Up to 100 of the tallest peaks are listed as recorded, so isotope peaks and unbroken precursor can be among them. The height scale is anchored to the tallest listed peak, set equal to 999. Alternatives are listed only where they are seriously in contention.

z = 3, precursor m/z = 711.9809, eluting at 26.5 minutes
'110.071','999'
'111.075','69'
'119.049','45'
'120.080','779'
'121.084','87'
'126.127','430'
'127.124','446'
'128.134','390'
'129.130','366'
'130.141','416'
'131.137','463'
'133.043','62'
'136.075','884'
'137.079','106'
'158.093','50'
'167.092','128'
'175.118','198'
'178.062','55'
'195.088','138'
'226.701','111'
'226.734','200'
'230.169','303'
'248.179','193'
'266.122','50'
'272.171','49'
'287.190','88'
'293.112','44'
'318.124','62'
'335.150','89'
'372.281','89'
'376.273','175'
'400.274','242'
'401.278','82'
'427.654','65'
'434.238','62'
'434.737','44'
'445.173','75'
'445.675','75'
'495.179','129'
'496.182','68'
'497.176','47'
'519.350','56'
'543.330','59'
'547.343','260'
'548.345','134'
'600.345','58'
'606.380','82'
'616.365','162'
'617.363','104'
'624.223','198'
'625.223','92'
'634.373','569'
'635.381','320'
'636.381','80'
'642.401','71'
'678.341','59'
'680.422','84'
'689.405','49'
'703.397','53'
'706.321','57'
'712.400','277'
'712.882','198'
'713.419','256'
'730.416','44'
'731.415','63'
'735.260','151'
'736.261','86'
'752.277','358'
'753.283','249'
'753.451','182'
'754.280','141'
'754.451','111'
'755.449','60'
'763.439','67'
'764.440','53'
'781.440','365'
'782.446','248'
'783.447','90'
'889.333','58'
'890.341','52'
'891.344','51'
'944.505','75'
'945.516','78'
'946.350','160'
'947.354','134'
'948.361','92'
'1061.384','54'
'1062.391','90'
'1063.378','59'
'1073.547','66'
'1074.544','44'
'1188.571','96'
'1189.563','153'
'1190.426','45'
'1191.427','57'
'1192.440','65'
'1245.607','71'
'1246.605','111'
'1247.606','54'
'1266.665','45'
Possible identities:
  [+229.1629]-GLFSFYEDGHQEC[+57.0215]C[+57.0215]R (confidence 0.99)
PTMs: a TMT 6/10/11-plex tag on the N-terminus, carbamidomethylation on C13 and carbamidomethylation on C14; Formula: C89[13C]4H133N24[15N]O29S2; Matched intensity: 79%; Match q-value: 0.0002; Precursor neutral mass: 2132.921 Da
Fragment assignments: imm(H) 110.071, imm(H) M+1 111.075, imm(F) 120.080, imm(F) M+1 121.084, reporter 126.127, reporter 127.124, reporter 128.134, reporter 129.130, reporter 130.141, reporter 131.137, imm(C(cam)) 133.043, imm(Y) 136.075, imm(Y) M+1 137.079, y(1)-NH3 158.093, internal GH-CO 167.092, y(1) 175.118, internal GH 195.088, whole tag 230.169, internal HQ 266.122, b(1) 287.190, internal YE 293.112, y(2)-NH3 318.124, y(2) 335.150, a(2) 372.281, b(2) 400.274, b(2) M+1 401.278, y(6)^2 445.173, y(6)^2 M+1 445.675, y(3) 495.179, y(3) M+1 496.182, a(3) 519.350, b(3) 547.343, b(3) M+1 548.345, a(4) 606.380, b(4)-H2O 616.365, b(4)-H2O M+1 617.363, y(4) 624.223, y(4) M+1 625.223, b(4) 634.373, b(4) M+1 635.381, b(4) M+2 636.381, y(5) 752.277, y(5) M+1 753.283, a(5) 753.451, y(5) M+2 754.280, a(5) M+1 754.451, a(5) M+2 755.449, b(5) 781.440, b(5) M+1 782.446, b(5) M+2 783.447, y(6) 889.333, y(6) M+1 890.341, y(6) M+2 891.344, b(6) 944.505, b(6) M+1 945.516, y(7) 946.350, y(7) M+1 947.354, y(7) M+2 948.361, y(8) 1061.384, b(7) 1073.547, b(7) M+1 1074.544, b(8) 1188.571, y(9) 1190.426, y(9) M+1 1191.427, y(9) M+2 1192.440

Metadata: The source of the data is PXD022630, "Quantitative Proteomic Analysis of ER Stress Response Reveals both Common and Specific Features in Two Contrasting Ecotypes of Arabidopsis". Species sampled: Arabidopsis thaliana. Sample conditions: material: whole seedlings. Digestion of the proteins employed trypsin. Acquisition details: instrument Q Exactive, fragmentation HCD.